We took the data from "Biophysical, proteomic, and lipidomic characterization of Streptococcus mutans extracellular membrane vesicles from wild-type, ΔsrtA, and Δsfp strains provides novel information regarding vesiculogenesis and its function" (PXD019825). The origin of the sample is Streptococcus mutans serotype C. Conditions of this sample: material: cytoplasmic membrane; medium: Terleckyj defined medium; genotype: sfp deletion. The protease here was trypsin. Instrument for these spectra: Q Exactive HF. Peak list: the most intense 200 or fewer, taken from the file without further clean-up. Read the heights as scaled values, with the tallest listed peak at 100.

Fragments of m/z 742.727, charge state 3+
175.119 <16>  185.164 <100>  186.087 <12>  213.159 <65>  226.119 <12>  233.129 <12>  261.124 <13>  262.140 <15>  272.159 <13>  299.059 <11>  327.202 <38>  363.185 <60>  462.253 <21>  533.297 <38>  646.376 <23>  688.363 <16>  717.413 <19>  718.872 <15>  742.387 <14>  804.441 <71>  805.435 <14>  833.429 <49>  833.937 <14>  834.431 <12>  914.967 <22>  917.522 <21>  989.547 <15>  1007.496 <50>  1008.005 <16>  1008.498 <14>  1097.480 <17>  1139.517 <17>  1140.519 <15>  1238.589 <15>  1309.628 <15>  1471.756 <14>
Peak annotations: 185.164 (a2); 804.441 (y8); 213.159 (b2); 363.185 (y3); 1007.496 (y20(2+)); 833.429 (y17(2+)); 327.202 (b3); 533.297 (y5); 646.376 (y6); 914.967 (y18(2+)); 917.522 (y9); 462.253 (y4); 717.413 (y7); 1139.517 (b11); 1008.005 (y20(2+) iso1); 262.140 (y2); 1309.628 (b13); 1140.519 (b11 iso1); 1238.589 (b12); 833.937 (y17(2+) iso1); 1008.498 (y20(2+) iso2); 272.159 (ATV internal); 834.431 (y17(2+) iso2); 186.087 (NA internal)
Likeliest peptide: IVNAYGPTEATVALSALAVTDK with a sodium ion in place of a proton (+21.982 Da); the site is not settled
Confidence: high, 90%
Protein: D-alanine--D-alanyl carrier protein ligase (dltA, Q53526)
Location: 296-317
Protein's organism: Streptococcus mutans
Precursor neutral mass: 2225.159 Da